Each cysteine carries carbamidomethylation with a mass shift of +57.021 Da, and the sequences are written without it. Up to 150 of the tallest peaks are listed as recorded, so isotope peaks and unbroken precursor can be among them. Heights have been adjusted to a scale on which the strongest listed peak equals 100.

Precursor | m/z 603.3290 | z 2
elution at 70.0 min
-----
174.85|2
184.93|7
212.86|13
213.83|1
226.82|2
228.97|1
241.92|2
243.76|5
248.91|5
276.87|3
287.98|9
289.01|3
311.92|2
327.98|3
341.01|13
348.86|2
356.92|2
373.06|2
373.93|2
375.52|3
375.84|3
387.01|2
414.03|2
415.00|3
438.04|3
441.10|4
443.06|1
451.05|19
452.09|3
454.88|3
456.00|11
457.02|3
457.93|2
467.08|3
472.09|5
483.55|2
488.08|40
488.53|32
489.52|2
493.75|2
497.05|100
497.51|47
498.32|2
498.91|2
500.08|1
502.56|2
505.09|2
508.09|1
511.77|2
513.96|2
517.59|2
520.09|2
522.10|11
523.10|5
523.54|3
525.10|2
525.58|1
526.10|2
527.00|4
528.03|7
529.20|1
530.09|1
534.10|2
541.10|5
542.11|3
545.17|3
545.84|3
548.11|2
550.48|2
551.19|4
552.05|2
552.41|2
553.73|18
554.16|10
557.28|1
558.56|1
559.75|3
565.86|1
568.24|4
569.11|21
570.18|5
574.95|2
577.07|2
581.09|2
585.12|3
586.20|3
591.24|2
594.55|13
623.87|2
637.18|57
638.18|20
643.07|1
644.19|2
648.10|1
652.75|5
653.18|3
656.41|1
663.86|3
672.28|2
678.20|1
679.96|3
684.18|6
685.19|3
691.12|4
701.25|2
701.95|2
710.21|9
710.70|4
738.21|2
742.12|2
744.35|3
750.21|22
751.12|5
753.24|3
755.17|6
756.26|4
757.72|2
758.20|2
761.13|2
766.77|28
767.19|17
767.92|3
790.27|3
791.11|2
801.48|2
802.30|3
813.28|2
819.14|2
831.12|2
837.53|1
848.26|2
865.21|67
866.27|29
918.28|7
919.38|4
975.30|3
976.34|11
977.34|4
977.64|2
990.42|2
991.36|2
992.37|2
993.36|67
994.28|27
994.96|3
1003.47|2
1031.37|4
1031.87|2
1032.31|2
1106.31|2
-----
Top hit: VLQDIDAYLR (0.99)
PTMs: none
Calculated mass: 1204.6452 Da
Explained intensity: 61%
Fragment matches: 174.85 (y1), 287.98 (y2), 451.05 (y3), 522.10 (y4), 637.18 (y5), 750.21 (y6), 865.21 (y7), 993.36 (y8), 497.05 (y8++), 553.73 (y9++), 212.86 (b2), 341.01 (b3), 456.00 (b4), 569.11 (b5), 684.18 (b6), 755.17 (b7), 918.28 (b8), 1031.37 (b9), 505.09 (y4-NH3), 975.30 (y8-H2O), 976.34 (y8-NH3), 488.08 (y8-H2O++), 438.04 (b4-H2O), 551.19 (b5-H2O), 184.93 (a2), 452.09 (y3 M+1), 457.02 (b4 M+1), 523.10 (y4 M+1), 570.18 (b5 M+1), 638.18 (y5 M+1), 685.19 (b6 M+1), 751.12 (y6 M+1), 756.26 (b7 M+1), 866.27 (y7 M+1), 919.38 (b8 M+1), 977.34 (y8-NH3 M+1), 994.28 (y8 M+1)

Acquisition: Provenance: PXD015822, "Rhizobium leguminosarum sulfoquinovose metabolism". The material is from Rhizobium cf. leguminosarum. Whole-cell lysates in SDS buffer, acetone precipitation, urea/thiourea resuspension, TCEP reduction, chloroacetamide alkylation, overnight trypsin digestion, C18 StageTip cleanup; label-free DDA on LTQ Orbitrap Elite. Sample details: material: whole cell lysate; treatment: sulfoquinovose. Protease used: trypsin. Spectra from LTQ Orbitrap Elite, fragmentation method CID. Fragment m/z values are accurate only to about 0.5.